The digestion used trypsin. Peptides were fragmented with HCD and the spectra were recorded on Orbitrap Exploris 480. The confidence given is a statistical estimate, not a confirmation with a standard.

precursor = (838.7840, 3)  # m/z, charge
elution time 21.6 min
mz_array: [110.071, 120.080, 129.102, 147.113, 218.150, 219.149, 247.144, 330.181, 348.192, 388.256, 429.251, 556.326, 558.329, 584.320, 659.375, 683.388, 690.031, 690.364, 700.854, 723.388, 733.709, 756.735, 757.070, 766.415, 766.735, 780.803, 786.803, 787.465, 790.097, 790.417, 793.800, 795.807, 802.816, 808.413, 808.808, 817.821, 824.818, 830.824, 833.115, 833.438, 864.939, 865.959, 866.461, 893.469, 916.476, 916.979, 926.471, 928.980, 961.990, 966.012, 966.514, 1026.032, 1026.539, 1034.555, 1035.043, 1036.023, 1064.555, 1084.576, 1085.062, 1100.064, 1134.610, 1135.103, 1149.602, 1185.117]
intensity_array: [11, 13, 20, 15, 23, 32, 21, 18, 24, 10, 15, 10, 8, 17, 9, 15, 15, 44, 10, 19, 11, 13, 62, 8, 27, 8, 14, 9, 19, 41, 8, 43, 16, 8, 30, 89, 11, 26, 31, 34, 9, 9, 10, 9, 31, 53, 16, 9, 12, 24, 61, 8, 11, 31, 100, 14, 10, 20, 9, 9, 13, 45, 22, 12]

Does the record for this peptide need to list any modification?
No, none.

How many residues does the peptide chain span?
Length: 24 residues.

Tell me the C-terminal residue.
Lysine, written K.

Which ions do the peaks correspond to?
imm. H 110.071
imm. F 120.080
y1-H2O 129.102
y1 147.113
y2 218.150
a2 219.149
b2 247.144
b3-H2O 330.181
b3 348.192
y4 388.256
b4-H2O 429.251
a5 556.326
y11(2+) 558.329
b5 584.320
y7 659.375
b6 683.388
y22(3+) 756.735
b7-H2O 766.415
y8 787.465
p-NH3(3+) 833.115
y17(2+) 865.959
y17(2+) M+1 866.461
y18(2+) 916.476
y18(2+) M+1 916.979
y19(2+) 966.012
y20-NH3(2+) 1026.032
y20-NH3(2+) M+1 1026.539
y20(2+) 1034.555
y22(2+) 1134.610

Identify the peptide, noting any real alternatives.
FVTVHVTGGRTEDEAKKAAEAVAK 0.99